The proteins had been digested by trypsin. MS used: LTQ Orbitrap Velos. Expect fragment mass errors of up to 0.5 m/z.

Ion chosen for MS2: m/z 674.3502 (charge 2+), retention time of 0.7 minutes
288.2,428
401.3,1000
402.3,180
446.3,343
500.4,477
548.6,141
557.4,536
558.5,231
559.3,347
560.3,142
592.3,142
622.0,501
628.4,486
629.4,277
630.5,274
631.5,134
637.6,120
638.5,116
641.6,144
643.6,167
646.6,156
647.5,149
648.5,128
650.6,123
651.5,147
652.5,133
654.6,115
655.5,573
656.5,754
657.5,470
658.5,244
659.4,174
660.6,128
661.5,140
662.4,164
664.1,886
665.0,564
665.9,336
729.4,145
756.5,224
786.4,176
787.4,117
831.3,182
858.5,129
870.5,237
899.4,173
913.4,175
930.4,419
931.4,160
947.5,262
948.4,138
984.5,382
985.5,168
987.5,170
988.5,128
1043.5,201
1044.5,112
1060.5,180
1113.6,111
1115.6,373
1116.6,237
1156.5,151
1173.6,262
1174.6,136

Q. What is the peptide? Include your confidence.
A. SFENNQQVIIR
Match probability: 0.99

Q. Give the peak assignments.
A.
  288.2 y2+
  401.3 y3+
  402.3 y3+ isotope
  500.4 y4+
  557.4 y9++
  592.3 b5+
  628.4 y5+
  756.5 y6+
  831.3 b7-NH3+
  870.5 y7+
  930.4 b8-NH3+
  931.4 b8-NH3+ isotope
  947.5 b8+
  948.4 b8+ isotope
  984.5 y8+
  985.5 y8+ isotope
  1043.5 b9-NH3+
  1044.5 b9-NH3+ isotope
  1060.5 b9+
  1113.6 y9+
  1156.5 b10-NH3+
  1173.6 b10+
  1174.6 b10+ isotope

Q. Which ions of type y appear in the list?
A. y2, y3, y4, y5, y6, y7, y8 and y9.

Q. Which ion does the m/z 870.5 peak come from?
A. The identity of the m/z 870.5 peak is y7+: the last 7 residues (NQQVIIR), charge 1+.

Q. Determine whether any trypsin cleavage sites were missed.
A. No missed cleavages.